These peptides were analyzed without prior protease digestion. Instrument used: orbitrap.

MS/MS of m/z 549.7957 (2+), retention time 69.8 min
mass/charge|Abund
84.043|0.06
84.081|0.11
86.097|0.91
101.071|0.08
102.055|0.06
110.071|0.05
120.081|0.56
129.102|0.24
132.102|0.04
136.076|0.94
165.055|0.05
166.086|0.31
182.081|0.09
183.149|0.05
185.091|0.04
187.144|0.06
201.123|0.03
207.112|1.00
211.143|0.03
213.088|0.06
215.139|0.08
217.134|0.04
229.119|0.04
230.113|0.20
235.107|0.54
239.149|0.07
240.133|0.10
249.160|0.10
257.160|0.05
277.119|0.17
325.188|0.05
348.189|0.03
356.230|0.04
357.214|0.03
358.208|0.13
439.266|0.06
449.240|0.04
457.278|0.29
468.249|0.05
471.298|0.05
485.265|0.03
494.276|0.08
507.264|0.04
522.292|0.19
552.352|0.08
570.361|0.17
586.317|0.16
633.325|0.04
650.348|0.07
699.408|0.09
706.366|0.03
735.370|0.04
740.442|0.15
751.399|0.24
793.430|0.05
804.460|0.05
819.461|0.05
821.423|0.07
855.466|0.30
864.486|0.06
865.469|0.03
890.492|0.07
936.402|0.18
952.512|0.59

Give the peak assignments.
y1+ +F 166.09, y4+ +KVE 522.29, y5+ +Q 650.35, y6+ +T 751.40, y7+ +I 864.49, b2+ +AY 235.11, b3+ +I 348.19, b4+ +T 449.24, b7+ +QKV 804.46, y2-H2O+ 277.12, y5-NH3+ 633.33, a2+ 207.11, IT-CO internal 187.14, VE-CO internal 201.12, IT internal 215.14, VE internal 229.12, TQ internal 230.11, QK internal 257.16, QKV internal 356.23, KVE internal 357.21, TQK internal 358.21, TQKV internal 457.28, imm(K-NH3) 84.08, imm(L/I) 86.10, imm(Q) 101.07, imm(E) 102.06, imm(F) 120.08, imm(Y) 136.08

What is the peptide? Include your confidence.
AYITQKVEF
Probability correct: 0.99

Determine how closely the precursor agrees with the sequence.
The calculated value is m/z 549.7951, and the resulting error is +1.0 ppm.

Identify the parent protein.
GATOR1 complex protein DEPDC5 (DEPDC5, O75140), residues 126 to 134.